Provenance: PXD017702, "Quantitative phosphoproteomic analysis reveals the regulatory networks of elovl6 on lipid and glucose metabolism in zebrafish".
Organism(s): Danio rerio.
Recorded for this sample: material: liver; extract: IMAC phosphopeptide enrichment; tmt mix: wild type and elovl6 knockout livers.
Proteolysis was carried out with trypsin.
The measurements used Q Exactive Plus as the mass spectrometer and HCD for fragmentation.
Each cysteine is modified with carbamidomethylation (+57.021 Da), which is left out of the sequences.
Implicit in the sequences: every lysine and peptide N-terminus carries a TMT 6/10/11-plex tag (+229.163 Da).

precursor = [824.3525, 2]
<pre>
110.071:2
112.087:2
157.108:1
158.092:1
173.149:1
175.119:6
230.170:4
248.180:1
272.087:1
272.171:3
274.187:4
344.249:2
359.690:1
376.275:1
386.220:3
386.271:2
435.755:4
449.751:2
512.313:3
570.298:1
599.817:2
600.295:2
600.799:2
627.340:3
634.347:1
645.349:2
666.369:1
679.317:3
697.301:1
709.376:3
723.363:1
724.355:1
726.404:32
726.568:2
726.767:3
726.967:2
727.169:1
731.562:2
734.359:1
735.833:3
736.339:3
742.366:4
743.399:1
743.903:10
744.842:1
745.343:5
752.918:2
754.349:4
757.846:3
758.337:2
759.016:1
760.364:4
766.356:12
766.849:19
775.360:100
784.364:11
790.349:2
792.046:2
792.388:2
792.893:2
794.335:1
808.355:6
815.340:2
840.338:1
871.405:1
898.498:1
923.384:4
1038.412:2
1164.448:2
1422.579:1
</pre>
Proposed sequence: RGS[Phospho]DDEWSSSGR
Assignment confidence: high, 99%
Next best: -
Chemical formula: C60[13C]4H100N20[15N]O28P; Precursor mass error: +0.9 ppm; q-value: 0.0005; Source protein: Lipolysis-stimulated lipoprotein receptor (lsr, A0A0R4IPT5); Residues: 452-463; Order not fixed by the main ion series: G2-S3, W7-G11
Fragment ions:
175.119,y1
679.317,y6
808.355,y7
923.384,y8
1038.412,y9
386.271,b1
840.338,b5
157.108,y1-H2O
158.092,y1-NH3
790.349,y7-H2O
1164.448,y11-H3PO4
512.313,b3-H3PO4
627.340,b4-H3PO4
742.366,b5-H3PO4
871.405,b6-H3PO4
775.360,precursor-H3PO4++
815.340,precursor-H2O++
112.087,imm(R-NH3)
230.170,tag ion